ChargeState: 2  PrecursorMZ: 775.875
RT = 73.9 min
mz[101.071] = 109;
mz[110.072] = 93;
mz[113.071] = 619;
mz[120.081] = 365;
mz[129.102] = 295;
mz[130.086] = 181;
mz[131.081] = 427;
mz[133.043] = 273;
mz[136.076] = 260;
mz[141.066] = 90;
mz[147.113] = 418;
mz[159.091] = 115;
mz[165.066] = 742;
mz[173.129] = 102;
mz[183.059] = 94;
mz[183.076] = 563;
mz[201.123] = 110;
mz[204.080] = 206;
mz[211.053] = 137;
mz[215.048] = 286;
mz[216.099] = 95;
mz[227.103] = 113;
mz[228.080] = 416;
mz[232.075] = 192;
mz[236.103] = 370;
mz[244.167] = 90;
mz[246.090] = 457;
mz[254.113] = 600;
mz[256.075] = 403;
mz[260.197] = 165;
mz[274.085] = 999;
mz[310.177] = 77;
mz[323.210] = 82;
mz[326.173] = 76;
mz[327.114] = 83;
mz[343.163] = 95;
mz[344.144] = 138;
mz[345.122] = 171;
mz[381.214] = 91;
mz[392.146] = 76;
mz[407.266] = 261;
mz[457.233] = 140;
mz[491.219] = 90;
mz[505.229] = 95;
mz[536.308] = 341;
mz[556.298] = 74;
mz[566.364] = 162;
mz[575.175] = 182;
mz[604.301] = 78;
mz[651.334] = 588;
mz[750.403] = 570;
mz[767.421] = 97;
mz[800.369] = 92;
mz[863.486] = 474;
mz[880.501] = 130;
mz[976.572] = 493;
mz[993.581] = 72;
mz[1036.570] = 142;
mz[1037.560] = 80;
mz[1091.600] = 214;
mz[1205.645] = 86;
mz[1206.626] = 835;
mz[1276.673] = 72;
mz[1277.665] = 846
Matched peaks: y1 +K 147.113, y2 +L 260.197, y3 +F 407.266, y4 +E 536.308, y5 +D 651.334, y6 +V 750.403, y7 +L 863.486, y8 +L 976.572, y9 +D 1091.600, y10 +N 1205.645, y11 +A 1276.673, y1-H2O 129.102, y1-NH3 130.086, internal NDL 343.163, internal VDE 344.144, internal DEF 392.146, internal LVDE 457.233, internal DEFL 505.229, imm(F) 120.081, imm(C(cam)) 133.043
Likeliest peptide: (+43.01)-AC(+57.02)ANDLLVDEFLK (confidence 0.90)
Mods: carbamylation on the N-terminus and carbamidomethylation on C2
Elemental formula: C67H107N17O23S
Protein: Mitogen-activated protein kinase kinase kinase 5 (MAP3K5, Q99683)
Location: 927-939
Species: Homo sapiens
Residues the ladder does not order: A1-C2

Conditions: organism=Homo sapiens. The sample: tag: FLAG. Cleavage enzyme: trypsin. Fragmentation used: HCD.